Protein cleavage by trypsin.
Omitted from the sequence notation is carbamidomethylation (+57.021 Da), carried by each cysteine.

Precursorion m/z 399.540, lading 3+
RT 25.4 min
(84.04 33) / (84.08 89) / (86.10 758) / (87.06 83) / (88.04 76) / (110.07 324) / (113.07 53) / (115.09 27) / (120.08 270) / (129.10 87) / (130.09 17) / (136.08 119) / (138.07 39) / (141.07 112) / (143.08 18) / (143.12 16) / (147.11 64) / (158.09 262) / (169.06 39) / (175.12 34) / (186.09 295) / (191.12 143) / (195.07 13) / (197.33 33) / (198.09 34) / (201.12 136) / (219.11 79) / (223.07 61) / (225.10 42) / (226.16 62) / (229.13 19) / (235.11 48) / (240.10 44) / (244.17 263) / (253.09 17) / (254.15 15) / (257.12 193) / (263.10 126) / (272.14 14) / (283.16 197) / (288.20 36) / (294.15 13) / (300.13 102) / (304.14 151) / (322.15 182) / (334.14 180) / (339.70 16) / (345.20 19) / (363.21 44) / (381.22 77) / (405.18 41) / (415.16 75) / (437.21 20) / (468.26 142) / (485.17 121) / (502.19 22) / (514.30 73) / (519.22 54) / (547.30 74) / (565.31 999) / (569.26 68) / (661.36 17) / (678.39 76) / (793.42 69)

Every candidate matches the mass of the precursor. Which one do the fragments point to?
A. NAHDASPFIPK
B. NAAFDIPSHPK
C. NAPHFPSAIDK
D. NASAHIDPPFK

B.

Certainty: firm
Fragment annotation: y5 at 565.31; immonium L/I at 86.10; immonium H at 110.07; b2 at 186.09; immonium F at 120.08; y2 at 244.17; a2 at 158.09; y5^2 at 283.16; b3 at 257.12; int. PSH at 322.15; int. AFD at 334.14; int. PSH-H2O at 304.14; y3^2 at 191.12; y4 at 468.26; int. FD at 263.10; immonium K-NH3 at 84.08; y1-H2O at 129.10; a1 at 87.06; int. AF at 219.11; y3 at 381.22; y6 at 678.39; immonium D at 88.04; y5-H2O at 547.30; y7 at 793.42; y1 at 147.11; y2-H2O at 226.16; b5 at 519.22; b3-NH3 at 240.10; y3-H2O at 363.21; int. SH at 225.10; int. AAFD at 405.18; b2-NH3 at 169.06; int. AA-CO at 115.09; b5-NH3 at 502.19; a3 at 229.13; int. AA at 143.08; y1-NH3 at 130.09; y6-NH3 at 661.36; y6^2 at 339.70